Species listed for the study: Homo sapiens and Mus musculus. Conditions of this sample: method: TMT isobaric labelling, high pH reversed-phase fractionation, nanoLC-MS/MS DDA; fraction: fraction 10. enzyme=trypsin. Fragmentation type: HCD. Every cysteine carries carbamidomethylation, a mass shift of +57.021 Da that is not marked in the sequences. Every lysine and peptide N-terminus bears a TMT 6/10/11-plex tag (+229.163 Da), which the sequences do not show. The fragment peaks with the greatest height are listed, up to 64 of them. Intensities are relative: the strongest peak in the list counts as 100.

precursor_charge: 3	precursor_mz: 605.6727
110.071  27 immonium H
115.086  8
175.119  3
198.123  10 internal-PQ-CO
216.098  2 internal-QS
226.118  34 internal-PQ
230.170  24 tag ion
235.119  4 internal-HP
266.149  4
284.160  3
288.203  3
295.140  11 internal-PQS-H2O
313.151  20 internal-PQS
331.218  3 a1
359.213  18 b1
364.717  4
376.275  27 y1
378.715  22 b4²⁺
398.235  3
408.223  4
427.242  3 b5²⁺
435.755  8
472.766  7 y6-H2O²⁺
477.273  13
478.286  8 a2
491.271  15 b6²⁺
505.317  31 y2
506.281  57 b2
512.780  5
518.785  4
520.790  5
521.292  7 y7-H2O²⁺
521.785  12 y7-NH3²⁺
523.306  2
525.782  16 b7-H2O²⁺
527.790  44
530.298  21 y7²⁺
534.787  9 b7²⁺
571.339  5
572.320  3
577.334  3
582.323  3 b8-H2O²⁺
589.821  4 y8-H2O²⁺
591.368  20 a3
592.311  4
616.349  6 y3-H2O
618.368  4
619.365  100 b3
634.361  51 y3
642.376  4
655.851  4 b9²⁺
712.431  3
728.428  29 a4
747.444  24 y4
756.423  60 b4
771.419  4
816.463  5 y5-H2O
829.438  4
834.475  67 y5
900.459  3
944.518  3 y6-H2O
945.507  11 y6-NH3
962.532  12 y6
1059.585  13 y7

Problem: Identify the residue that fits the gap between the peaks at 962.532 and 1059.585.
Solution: The residue mass of proline (P) is 97.053, which matches the gap of 97.053.

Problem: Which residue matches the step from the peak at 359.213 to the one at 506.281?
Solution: The step is 147.068; phenylalanine (F) has residue mass 147.068 and matches it.

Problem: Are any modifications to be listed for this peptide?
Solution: No reportable modification.

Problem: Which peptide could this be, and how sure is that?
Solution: EFIHPQSIEEK
Certainty: 0.99

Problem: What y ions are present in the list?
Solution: y1, y2, y3, y4, y5, y6 and y7.

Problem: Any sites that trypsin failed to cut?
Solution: None.